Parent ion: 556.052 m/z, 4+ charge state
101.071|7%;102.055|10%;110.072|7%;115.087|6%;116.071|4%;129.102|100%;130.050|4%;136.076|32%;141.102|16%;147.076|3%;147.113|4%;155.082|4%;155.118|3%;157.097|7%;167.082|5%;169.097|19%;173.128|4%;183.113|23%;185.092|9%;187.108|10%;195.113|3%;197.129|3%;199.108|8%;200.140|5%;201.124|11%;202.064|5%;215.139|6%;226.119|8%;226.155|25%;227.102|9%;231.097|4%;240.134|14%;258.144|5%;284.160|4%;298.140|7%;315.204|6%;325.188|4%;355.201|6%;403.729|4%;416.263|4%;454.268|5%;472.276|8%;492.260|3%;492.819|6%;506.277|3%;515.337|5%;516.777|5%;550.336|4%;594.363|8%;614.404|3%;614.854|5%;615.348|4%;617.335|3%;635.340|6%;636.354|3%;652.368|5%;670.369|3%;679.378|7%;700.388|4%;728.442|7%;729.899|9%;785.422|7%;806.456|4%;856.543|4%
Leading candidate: KELTYQTEEDKKNVVRLQ [99%]
Modifications: none | Formula: C96H161N27O33 | Cleavages seen: 14 of 17 | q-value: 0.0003 | Residues whose order the peaks leave open: K1-E2, L3-T4, R16-L17
Interpreted peaks: 101.071 immonium Q, 102.055 immonium E, 130.050 y1-17, 136.076 immonium Y, 147.076 y1, 240.134 b2-18, 258.144 b2, 416.263 y3, 454.268 b4-18, 472.276 b4, 492.819 y8^2, 515.337 y4, 550.336 y9^2, 614.404 y5, 614.854 y10^2, 617.335 b5-18, 635.340 b5, 670.369 y11-18^2, 679.378 y11^2, 728.442 y6, 729.899 y12^2, 785.422 y13-17^2, 856.543 y7

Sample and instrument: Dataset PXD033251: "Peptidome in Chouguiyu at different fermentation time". Sampled organism(s): Siniperca chuatsi. The sample: material: fermented fish (Chouguiyu); treatment: spontaneous fermentation; time: 8 days fermentation; extract: peptide extract (0.01 M HCl, ethanol deproteinised). The samples were not digested with a protease. The peptide ions were fragmented by HCD; the mass spectrometer was Q Exactive HF.